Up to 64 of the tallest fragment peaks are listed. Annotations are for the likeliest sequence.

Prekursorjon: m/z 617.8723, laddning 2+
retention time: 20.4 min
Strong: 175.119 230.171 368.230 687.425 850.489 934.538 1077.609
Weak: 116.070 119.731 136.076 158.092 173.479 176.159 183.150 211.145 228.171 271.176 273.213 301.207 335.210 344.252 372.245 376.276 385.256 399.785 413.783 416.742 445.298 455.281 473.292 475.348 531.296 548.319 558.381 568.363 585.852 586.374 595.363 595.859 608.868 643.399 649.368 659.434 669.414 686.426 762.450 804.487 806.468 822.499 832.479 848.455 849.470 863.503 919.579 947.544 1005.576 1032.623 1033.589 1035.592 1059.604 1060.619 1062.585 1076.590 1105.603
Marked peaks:
- 136.08: imm(Y)
- 158.09: y1-17
- 175.12: y1
- 183.15: int(PL-28)
- 211.15: int(PL)
- 230.17: intact tag
- 271.18: y2-17
- 273.21: a1
- 301.21: b1
- 344.25: a2
- 368.23: y3-17
- 372.25: b2
- 385.26: y3
- 445.30: a3
- 455.28: b3-18
- 473.29: b3
- 531.30: y4-17
- 548.32: y4
- 558.38: a4
- 568.36: b4-18
- 586.37: b4
- 608.87: parent-18^2
- 649.37: y5
- 659.43: a5
- 669.41: b5-18
- 687.43: b5
- 762.45: y6
- 822.50: a6
- 832.48: b6-18
- 850.49: b6
- 863.50: y7
- 934.54: y8
- 947.54: b7
- 1032.62: a8
- 1060.62: b8
Suggested sequence: [TMT6plex]-AATLTYPLR
Estimated confidence: 0.99
Formula: C54[13C]4H96N13[15N]O15 | Monoisotopic mass: 1233.7284 Da | Bonds covered: 8 of 8 | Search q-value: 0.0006

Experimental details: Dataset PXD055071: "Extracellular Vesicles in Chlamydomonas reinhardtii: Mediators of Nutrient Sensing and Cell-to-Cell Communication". Organism(s): Chlamydomonas reinhardtii. Experimental condition: material: extracellular vesicles from culture medium. Digestion: trypsin. Acquired on Orbitrap Fusion with HCD.